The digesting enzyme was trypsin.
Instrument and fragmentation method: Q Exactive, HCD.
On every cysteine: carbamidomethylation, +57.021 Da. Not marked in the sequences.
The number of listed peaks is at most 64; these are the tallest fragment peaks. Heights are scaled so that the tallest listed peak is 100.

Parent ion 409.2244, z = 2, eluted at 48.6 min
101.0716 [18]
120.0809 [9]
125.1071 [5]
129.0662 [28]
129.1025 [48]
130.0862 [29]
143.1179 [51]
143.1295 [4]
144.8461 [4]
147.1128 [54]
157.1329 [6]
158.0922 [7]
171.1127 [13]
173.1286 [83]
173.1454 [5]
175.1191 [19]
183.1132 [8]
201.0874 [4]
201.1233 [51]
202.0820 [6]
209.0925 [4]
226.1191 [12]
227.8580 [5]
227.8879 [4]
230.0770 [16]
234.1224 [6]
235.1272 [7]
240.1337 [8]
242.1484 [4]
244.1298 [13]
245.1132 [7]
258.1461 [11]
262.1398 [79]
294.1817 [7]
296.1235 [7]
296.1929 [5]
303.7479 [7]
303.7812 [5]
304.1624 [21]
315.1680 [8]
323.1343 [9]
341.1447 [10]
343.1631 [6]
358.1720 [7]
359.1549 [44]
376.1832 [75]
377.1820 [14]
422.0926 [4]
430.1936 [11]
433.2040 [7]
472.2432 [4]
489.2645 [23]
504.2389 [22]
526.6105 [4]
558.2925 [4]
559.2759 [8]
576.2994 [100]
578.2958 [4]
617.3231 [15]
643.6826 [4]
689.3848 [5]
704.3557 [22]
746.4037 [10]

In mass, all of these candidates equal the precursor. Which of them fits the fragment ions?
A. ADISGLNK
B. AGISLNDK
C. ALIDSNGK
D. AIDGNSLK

B fits best.

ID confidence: 0.99
Peak assignments: y1+ +K 147.1128, y2+ +D 262.1398, y3+ +N 376.1832, y4+ +L 489.2645, y5+ +S 576.2994, y6+ +I 689.3848, y7+ +G 746.4037, b2+ +AG 129.0662, b3+ +I 242.1484, y1-H2O+ 129.1025, y1-NH3+ 130.0862, y2-H2O+ 244.1298, y2-NH3+ 245.1132, y3-H2O+ 358.1720, y3-NH3+ 359.1549, y4-NH3+ 472.2432, y5-H2O+ 558.2925, y5-NH3+ 559.2759, a2+ 101.0716, internal GI-CO 143.1179, internal GI 171.1127, internal IS-CO 173.1286, internal IS-H2O 183.1132, internal IS 201.1233, internal ND-CO 202.0820, internal ND 230.0770, internal GIS-H2O 240.1337, internal GIS 258.1461, internal SLN 315.1680, internal LND 343.1631, internal SLND 430.1936